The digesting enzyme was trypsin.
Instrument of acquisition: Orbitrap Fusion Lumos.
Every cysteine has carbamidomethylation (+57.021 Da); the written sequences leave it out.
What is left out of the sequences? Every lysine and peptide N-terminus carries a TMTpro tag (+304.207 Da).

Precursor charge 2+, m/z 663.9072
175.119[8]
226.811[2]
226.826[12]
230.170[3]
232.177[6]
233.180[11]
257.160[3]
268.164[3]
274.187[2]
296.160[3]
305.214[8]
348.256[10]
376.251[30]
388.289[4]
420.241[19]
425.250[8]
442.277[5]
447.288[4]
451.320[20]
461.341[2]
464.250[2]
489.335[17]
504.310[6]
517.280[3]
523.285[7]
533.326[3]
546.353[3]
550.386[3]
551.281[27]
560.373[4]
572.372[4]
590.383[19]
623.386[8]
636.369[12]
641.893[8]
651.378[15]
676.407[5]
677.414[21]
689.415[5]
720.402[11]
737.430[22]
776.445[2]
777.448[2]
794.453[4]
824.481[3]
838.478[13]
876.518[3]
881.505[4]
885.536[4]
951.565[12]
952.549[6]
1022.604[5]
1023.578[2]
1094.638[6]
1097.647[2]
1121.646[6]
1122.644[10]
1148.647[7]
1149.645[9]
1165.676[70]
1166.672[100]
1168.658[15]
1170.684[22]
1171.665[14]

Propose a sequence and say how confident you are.
AITPPTPAVR (prob. 99%)

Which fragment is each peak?
* 175.12 = y1
* 274.19 = y2
* 442.28 = y4
* 737.43 = y7
* 838.48 = y8
* 951.57 = y9
* 376.25 = b1
* 489.34 = b2
* 590.38 = b3
* 885.54 = b6
* 257.16 = y2-NH3
* 425.25 = y4-NH3
* 720.40 = y7-NH3
* 572.37 = b3-H2O
* 348.26 = a1
* 461.34 = a2
* 268.16 = int(PAV)
* 296.16 = int(TPP)
* 464.25 = int(PPTPA)
* 305.21 = intact tag
Probably co-isolated: AAGFPEK/2 at m/z 664.40, with b2 447.29, y1 451.32, b3 504.31, b4 651.38, y3 677.41, y4 824.48, y5 881.51